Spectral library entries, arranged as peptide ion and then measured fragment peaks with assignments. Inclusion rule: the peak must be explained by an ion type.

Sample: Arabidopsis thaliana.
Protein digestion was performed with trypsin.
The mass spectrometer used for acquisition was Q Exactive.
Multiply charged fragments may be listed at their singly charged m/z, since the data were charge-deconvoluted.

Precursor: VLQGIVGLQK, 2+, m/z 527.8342
129.102 13 y1-H2O
130.086 11 y1-NH3
147.112 14 y1
185.164 100 a2
275.171 19 y2
445.275 48 y4
544.343 23 y5
714.452 83 y7
825.483 44 y8-NH3
842.511 38 y8
Confidence: 99%